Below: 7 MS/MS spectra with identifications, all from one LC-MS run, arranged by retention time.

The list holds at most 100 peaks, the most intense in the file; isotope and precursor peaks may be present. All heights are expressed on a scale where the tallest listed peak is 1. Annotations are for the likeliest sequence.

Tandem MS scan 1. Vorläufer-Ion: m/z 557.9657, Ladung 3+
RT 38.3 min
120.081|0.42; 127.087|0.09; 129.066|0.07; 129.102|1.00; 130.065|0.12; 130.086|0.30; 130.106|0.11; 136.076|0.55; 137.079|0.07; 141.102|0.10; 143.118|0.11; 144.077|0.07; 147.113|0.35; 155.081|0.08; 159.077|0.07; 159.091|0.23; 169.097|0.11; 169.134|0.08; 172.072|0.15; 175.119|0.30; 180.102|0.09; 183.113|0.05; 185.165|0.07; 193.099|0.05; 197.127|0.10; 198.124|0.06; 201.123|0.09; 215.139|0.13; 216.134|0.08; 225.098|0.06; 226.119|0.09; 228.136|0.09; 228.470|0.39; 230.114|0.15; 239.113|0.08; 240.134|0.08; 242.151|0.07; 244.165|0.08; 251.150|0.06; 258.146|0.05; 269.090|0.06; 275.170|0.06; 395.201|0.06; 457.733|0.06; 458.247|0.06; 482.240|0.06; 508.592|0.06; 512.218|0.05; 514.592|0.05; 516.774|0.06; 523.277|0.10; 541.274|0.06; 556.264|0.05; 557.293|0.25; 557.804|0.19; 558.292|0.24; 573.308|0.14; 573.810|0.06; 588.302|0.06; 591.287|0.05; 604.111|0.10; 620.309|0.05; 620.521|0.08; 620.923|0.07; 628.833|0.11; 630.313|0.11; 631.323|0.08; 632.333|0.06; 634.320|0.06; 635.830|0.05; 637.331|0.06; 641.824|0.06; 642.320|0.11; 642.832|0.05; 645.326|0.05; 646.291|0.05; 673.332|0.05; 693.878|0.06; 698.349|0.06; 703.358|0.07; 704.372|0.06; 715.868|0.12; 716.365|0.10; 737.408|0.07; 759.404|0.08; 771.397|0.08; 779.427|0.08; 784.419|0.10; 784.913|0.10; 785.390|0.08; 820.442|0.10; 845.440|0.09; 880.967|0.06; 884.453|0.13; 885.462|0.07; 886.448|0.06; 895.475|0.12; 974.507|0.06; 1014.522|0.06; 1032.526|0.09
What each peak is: y1-H2O = 129.102; F immonium = 120.081; y1 = 147.113; y1-NH3 = 130.086; b2 = 172.072; y10 2+ = 573.308; y8 = 895.475; y11-NH3 2+ = 628.833; y1-H2O iso1 = 130.106; y9 = 1032.526; b7-H2O = 759.404; y14 2+ = 779.427; a2 = 144.077; b3-NH3 = 269.090; y10 2+ iso1 = 573.810; b13-NH3 2+ = 698.349; y12 2+ = 693.878; y9 2+ = 516.774; y9-H2O = 1014.522
Best candidate: NGNLQLHTDKGSFLK
Est. probability: 99%
Mods: none | Intensity explained: 30% | From protein: ATPase family AAA domain-containing protein 5 (ATAD5, Q96QE3) | Taxon: Homo sapiens | Observed mass: 1670.875 Da

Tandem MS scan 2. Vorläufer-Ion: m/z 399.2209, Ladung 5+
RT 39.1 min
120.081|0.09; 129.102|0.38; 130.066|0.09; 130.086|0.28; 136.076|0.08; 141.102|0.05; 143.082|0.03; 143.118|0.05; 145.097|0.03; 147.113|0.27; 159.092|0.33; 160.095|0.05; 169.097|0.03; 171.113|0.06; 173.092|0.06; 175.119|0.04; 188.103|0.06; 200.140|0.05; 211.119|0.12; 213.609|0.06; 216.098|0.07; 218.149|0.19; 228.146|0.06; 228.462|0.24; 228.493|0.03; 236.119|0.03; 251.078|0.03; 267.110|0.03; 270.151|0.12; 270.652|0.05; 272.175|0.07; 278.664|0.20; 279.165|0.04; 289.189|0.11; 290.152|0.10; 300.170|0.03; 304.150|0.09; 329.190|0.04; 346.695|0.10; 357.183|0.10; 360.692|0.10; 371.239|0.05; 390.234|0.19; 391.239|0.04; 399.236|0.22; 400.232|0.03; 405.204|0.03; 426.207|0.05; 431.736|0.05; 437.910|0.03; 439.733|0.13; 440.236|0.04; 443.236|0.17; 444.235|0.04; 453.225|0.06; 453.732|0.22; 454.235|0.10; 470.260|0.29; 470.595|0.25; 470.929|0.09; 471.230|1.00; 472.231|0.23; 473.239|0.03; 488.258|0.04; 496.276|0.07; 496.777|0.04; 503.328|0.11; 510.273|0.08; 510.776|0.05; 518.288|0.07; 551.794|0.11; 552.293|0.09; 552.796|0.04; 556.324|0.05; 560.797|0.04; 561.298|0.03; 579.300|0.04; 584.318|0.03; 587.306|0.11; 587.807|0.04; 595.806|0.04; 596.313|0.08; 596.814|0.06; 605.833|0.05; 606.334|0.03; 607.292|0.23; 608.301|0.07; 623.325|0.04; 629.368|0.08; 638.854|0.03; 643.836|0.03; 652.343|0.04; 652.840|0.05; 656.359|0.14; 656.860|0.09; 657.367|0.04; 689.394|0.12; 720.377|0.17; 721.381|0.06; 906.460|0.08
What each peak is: b4 = 471.230; y1-H2O = 129.102; W immonium = 159.092; y12 3+ = 470.260; y1-NH3 = 130.086; y1 = 147.113; y12 3+ iso1 = 470.595; int. PTDRH = 607.292; b4 iso1 = 472.231; y2 = 218.149; y4 = 390.234; int. PTDRHI = 720.377; a4 = 443.236; y11 2+ = 656.359; b2-NH3 = 211.119; y6 = 689.394; y3 = 289.189; y5 = 503.328; b3 = 357.183; y11 2+ iso1 = 656.860; y12 3+ iso2 = 470.929; int. IW-CO = 272.175; int. PTDRH iso1 = 608.301; int. PTDRHI iso1 = 721.381; b2 = 228.146; b4-H2O = 453.225; int. TA = 173.092; y2-H2O = 200.140; b11 2+ iso1 = 652.840; W immonium iso1 = 160.095; y10 2+ = 605.833; b11 2+ = 652.343; a3 = 329.190; b10 2+ = 595.806; y11 2+ iso2 = 657.367; y4 iso1 = 391.239; a4 iso1 = 444.235; y11 3+ = 437.910; b5 = 584.318; int. IW = 300.170; int. AA = 143.082; y3 2+ = 145.097; b4 iso2 = 473.239; b11-NH3 2+ = 643.836; b4 2+ = 236.119; y10 2+ iso1 = 606.334
Best candidate: ARENIPTDRHIWITAAK
Est. probability: 99%
Mods: none | Intensity explained: 60% | From protein: Pre-mRNA-processing factor 6 (PRPF6, O94906) | Taxon: Homo sapiens | Observed mass: 1991.068 Da

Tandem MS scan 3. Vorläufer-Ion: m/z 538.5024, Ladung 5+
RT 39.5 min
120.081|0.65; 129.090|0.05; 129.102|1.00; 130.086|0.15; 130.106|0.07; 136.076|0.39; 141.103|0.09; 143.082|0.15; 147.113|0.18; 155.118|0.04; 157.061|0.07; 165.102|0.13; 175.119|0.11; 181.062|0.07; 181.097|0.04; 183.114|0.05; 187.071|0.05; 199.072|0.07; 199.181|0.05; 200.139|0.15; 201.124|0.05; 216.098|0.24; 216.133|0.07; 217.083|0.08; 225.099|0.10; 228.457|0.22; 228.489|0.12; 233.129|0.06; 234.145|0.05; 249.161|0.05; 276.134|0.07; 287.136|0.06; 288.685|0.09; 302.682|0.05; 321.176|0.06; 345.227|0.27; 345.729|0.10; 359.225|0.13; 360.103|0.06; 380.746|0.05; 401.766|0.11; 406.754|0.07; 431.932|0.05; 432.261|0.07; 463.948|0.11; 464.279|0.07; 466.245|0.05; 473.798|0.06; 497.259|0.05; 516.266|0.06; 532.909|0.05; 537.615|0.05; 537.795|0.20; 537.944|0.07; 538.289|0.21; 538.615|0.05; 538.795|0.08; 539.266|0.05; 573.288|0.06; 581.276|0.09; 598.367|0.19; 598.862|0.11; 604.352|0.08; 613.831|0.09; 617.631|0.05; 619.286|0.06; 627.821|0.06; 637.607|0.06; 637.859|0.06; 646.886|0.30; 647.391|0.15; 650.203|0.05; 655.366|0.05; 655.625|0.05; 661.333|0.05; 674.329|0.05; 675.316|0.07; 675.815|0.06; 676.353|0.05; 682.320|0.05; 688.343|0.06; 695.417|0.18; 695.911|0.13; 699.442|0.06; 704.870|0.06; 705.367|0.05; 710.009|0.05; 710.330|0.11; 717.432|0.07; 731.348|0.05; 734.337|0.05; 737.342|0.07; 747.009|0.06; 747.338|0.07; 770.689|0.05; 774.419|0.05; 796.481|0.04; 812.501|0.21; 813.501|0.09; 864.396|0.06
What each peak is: y1-H2O = 129.102; F immonium = 120.081; y12 2+ = 646.886; y7 = 812.501; y11 2+ = 598.367; y13 2+ = 695.417; y1 = 147.113; y12 2+ iso1 = 647.391; b2 = 143.082; y1-NH3 = 130.086; y13 3+ = 463.948; y7 iso1 = 813.501; y13 3+ iso1 = 464.279; y7 2+ = 406.754; y1-H2O iso1 = 130.106; int. DED = 360.103; b13 3+ = 466.245
Best candidate: AADEDVFRKPGLPPPASKPLRPTTK
Est. probability: 90%
Mods: none | Intensity explained: 35% | From protein: Probable helicase senataxin (SETX, Q7Z333) | Taxon: Homo sapiens | Observed mass: 2687.476 Da

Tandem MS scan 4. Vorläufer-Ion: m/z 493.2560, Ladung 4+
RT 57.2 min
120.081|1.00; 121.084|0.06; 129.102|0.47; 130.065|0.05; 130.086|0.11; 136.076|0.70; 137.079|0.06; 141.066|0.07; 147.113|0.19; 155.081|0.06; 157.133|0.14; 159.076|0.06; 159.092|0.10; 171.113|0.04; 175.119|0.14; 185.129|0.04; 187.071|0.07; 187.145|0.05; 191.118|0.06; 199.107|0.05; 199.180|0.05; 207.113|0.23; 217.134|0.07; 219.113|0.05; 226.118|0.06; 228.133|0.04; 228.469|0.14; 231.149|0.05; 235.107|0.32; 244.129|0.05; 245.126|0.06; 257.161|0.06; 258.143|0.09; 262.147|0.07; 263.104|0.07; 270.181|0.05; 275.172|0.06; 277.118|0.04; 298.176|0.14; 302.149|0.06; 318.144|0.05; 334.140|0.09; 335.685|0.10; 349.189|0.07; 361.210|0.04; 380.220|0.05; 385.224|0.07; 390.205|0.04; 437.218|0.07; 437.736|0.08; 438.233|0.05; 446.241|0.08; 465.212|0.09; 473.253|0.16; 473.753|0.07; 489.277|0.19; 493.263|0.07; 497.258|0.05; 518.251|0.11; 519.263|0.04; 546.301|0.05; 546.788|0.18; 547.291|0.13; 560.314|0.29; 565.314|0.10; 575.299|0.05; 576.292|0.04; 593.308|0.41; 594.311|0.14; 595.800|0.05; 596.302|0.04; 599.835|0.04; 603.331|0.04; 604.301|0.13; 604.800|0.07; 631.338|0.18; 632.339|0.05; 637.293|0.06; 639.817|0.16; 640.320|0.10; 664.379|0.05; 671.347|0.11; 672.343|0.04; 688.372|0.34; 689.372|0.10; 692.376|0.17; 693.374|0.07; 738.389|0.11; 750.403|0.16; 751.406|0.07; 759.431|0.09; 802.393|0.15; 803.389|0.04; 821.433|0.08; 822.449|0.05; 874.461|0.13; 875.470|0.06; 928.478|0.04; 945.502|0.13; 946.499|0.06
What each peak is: F immonium = 120.081; Y immonium = 136.076; y1-H2O = 129.102; b5 = 593.308; int. DF-CO = 235.107; y1 = 147.113; y9 2+ = 546.788; y5 = 631.338; b6 = 692.376; y8 2+ = 473.253; y11 2+ = 639.817; b5 iso1 = 594.311; y7 = 874.461; y10 2+ = 604.301; y8 = 945.502; y9 2+ iso1 = 547.291; y1-NH3 = 130.086; y4 = 518.251; y11 2+ iso1 = 640.320; a5 = 565.314; y2-NH3 = 258.143; y6 = 759.431; int. ADF = 334.140; int. YGPF = 465.212; y7 2+ = 437.736; b4 = 446.241; y10 2+ iso1 = 604.800; int. DF = 263.104; b6 iso1 = 693.374; int. AD = 187.071; b3 = 349.189; y8 2+ iso1 = 473.753; int. PF-CO = 217.134; y2-H2O = 257.161; y2 = 275.172; int. AD-CO = 159.076; int. GP = 155.081; int. FA-CO = 191.118; F immonium iso1 = 121.084; int. GPF = 302.149; y7 iso1 = 875.470; y8 iso1 = 946.499; int. PF = 245.126; Y immonium iso1 = 137.079; b5-H2O = 575.299; a6 = 664.379; int. YGP = 318.144; y5 iso1 = 632.339; y6 2+ = 380.220; int. FA = 219.113; int. DK = 244.129; y8-NH3 = 928.478; int. LN = 228.133; int. VA = 171.113
Best candidate: KYGPFVADFADKLNEQK
Est. probability: 99%
Mods: none | Intensity explained: 64% | From protein: ATP synthase peripheral stalk subunit b, mitochondrial (ATP5PB, P24539) | Taxon: Homo sapiens | Observed mass: 1968.995 Da

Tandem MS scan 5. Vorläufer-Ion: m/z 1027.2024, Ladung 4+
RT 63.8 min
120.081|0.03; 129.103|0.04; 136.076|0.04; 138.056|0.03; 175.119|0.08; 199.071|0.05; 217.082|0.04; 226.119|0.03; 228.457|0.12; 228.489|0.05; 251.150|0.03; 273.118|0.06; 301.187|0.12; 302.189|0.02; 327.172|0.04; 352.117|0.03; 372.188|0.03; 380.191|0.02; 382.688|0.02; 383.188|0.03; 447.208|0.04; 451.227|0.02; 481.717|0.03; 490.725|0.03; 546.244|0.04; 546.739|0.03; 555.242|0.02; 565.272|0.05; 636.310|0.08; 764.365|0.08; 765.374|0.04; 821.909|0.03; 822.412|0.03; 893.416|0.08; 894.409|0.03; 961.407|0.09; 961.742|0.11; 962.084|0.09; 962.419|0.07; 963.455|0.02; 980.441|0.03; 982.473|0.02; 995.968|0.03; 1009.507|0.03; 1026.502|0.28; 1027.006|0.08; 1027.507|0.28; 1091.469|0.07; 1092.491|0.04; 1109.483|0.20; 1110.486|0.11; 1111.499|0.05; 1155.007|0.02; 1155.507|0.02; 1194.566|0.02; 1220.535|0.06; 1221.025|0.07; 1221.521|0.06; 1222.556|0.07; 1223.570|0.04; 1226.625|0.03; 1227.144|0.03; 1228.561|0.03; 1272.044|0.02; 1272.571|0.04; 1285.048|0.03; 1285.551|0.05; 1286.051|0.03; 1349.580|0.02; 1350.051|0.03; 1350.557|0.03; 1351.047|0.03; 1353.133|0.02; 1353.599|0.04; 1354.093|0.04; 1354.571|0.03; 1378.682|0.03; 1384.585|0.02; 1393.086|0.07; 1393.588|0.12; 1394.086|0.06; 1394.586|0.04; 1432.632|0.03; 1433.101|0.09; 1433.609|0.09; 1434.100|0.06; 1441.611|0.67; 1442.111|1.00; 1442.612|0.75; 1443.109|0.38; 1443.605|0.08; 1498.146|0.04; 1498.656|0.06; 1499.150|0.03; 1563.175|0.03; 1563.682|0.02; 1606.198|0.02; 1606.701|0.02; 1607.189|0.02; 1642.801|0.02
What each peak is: b10 = 1109.483; b10 iso1 = 1110.486; b6 = 636.310; b7 = 764.365; b8 = 893.416; y1 = 175.119; b10-H2O = 1091.469; b11 = 1222.556; b5 = 565.272; b8 2+ = 447.208; b7 iso1 = 765.374; b11 iso1 = 1223.570; b10-H2O 2+ = 546.244; Y immonium = 136.076; b9 = 980.441; b2 = 251.150; b4 2+ = 226.119; F immonium = 120.081; b9-H2O 2+ = 481.717; b9 2+ = 490.725; b4 = 451.227; a11 = 1194.566; b3 = 380.191; b7 2+ = 382.688; b10 2+ = 555.242
Best candidate: LHEANAQESEIPSEEGYCDFNSRPNENSYCYQLLR
Est. probability: 90%
Mods: none | Intensity explained: 17% | From protein: Zinc finger and BTB domain-containing protein 10 (ZBTB10, Q96DT7) | Taxon: Homo sapiens | Observed mass: 4104.780 Da

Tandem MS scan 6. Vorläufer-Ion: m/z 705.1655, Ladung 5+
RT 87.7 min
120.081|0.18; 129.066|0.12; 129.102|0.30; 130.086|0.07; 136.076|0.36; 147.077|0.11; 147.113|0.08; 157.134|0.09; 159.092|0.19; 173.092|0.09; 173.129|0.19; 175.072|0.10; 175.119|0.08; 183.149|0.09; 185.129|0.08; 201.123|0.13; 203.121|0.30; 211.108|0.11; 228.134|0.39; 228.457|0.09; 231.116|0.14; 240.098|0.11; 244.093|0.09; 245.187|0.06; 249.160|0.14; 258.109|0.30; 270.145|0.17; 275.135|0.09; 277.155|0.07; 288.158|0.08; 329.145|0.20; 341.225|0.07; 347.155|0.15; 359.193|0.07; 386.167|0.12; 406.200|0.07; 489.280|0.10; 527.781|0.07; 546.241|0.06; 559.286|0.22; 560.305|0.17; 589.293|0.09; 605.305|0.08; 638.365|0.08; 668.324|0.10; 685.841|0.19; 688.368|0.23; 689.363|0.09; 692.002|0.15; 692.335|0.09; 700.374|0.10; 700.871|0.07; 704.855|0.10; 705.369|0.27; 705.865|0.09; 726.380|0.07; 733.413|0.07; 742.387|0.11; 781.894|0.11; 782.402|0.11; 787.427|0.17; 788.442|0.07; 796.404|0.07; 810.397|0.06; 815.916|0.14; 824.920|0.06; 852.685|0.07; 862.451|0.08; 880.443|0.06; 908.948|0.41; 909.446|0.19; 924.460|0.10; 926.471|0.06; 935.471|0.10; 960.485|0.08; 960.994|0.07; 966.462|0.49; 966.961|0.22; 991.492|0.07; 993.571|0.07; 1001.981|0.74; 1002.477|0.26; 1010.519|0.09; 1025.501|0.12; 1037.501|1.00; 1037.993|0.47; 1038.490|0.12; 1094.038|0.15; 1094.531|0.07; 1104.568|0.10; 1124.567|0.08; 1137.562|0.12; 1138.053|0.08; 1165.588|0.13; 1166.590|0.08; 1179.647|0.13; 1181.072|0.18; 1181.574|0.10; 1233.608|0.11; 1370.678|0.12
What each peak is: b2 = 228.134; Y immonium = 136.076; y1-H2O = 129.102; y4 = 559.286; W immonium = 159.092; F immonium = 120.081; y8 = 1025.501; b2-NH3 = 211.108; y12 2+ = 781.894; y12 2+ iso1 = 782.402; y7 = 924.460; y11 2+ = 700.374; y1 = 147.113; y9 = 1124.567; y15 2+ = 960.485; b3 = 341.225; y1-NH3 = 130.086; y15 2+ iso1 = 960.994; y11 2+ iso1 = 700.871
Best candidate: VQLYELKTYHEVVDEIYFKVTHVEPWEK
Est. probability: 90%
Mods: none | Intensity explained: 19% | From protein: Pre-mRNA-splicing factor 38B (PRPF38B, Q5VTL8) | Taxon: Homo sapiens | Observed mass: 3520.791 Da
Probably co-isolated: MVWEILHQQLL, charge 2, m/z 705.38; its peaks: b2 = 231.116; y2 = 245.187; b4 = 546.241; y5 = 638.365; y8 = 993.571; b9 = 1165.588; y9 = 1179.647

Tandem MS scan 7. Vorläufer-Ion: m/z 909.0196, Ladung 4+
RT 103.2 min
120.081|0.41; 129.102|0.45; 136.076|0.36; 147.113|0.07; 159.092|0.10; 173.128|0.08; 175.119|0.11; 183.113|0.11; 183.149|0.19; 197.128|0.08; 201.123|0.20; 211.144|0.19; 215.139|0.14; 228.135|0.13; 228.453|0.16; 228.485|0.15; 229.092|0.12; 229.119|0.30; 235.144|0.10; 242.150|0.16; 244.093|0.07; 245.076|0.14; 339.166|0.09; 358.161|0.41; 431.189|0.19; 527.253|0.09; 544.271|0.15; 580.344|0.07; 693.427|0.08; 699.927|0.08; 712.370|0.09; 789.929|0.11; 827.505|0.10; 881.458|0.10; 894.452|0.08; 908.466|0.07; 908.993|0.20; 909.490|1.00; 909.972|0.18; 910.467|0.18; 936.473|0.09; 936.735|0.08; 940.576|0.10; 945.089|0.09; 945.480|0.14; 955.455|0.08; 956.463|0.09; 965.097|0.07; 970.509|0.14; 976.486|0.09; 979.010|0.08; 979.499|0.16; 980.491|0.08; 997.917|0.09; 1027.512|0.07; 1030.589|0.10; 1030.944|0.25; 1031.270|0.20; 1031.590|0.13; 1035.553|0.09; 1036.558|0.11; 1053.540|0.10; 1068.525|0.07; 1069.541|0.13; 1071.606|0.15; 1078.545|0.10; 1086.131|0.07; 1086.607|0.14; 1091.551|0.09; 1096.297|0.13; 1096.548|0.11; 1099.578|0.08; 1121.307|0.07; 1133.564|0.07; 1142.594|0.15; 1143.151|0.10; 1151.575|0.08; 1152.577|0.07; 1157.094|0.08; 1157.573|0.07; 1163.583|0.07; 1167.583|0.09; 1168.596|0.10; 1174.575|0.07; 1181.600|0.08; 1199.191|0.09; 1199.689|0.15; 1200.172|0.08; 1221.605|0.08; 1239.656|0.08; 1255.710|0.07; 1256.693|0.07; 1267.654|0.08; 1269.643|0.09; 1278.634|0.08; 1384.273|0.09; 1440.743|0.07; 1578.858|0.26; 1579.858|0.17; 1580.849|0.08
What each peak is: y1-H2O = 129.102; y14 = 1578.858; y2-NH3 = 201.123; b4 = 431.189; y14 iso1 = 1579.858; b5 = 544.271; y21 2+ iso1 = 1199.689; y17-NH3 2+ = 970.509; y9-NH3 = 1036.558; y14 2+ = 789.929; y10 = 1168.596; y27 3+ = 1030.589; b5-NH3 = 527.253; y9-H2O = 1035.553; y21 2+ = 1199.191; y11 = 1267.654; y14 iso2 = 1580.849; y10-NH3 = 1151.575; y22 2+ = 1255.710; y10-NH3 iso1 = 1152.577; y1 = 147.113
Best candidate: TTNNIPLLQQILLTLQHLPLTVDHLKQNNTAK
Est. probability: 90%
Mods: none | Intensity explained: 21% | From protein: Serine/threonine-protein phosphatase 1 regulatory subunit 10 (PPP1R10, Q96QC0) | Taxon: Homo sapiens | Observed mass: 3632.049 Da

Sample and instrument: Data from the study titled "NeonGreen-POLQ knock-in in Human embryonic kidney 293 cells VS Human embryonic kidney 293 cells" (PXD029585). The sample was sourced from Homo sapiens. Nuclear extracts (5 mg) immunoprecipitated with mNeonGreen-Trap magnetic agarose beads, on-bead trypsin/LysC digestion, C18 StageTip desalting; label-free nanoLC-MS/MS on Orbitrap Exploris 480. Proteins were digested with trypsin. Mass spectrometer: Orbitrap Exploris 480. Fragmentation method: HCD.